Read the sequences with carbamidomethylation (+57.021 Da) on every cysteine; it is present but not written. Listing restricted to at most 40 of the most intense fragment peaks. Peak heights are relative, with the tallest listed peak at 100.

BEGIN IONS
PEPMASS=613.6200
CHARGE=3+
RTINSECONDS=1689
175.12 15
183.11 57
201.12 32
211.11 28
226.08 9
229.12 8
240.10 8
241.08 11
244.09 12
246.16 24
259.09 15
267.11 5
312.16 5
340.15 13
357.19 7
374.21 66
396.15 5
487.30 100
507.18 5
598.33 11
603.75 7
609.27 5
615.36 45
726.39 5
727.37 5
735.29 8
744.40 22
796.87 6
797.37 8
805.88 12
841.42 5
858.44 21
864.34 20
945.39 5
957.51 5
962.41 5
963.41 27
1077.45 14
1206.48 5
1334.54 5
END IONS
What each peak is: 487.30 -> y4 | 374.21 -> y3 | 615.36 -> y5 | 201.12 -> a2 | 211.11 -> b2-H2O | 963.41 -> b8-H2O | 246.16 -> y2 | 744.40 -> y6 | 858.44 -> y7 | 864.34 -> b7-H2O | 259.09 -> int. EE | 175.12 -> y1 | 1077.45 -> b9-H2O | 340.15 -> b3-H2O | 805.88 -> y13^2 | 244.09 -> int. NE | 241.08 -> int. EE-H2O | 598.33 -> y5-NH3 | 226.08 -> int. NE-H2O | 797.37 -> y13-H2O^2 13C | 735.29 -> b6-H2O | 229.12 -> b2 | 357.19 -> y3-NH3 | 603.75 -> b10-H2O^2 | 796.87 -> y13-H2O^2 | 841.42 -> y7-NH3 | 957.51 -> y8 | 267.11 -> int. Q[Deamidated]H | 396.15 -> int. EQ[Deamidated]H | 1206.48 -> b10-H2O | 727.37 -> y6-NH3 | 726.39 -> y6-H2O | 1334.54 -> b11-H2O
Proposed peptides:
1) EVEEQ[Deamidated]HEVNEQLQAR - very strong, 99%
Monoisotopic mass: 1837.8442 Da
Precursor error: -3.3 ppm
Intensity explained: 87%
Bond coverage: 9 of 14
From protein: Cingulin (CGN, Q9P2M7)
Protein positions: 1134-1148
Protein's organism: Homo sapiens
Precursor neutral mass: 1837.838 Da
Residues whose order the peaks leave open: E1-V2, E3-E7

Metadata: The sample under study is from Homo sapiens. Protein cleavage by trypsin. Fragmentation type: HCD.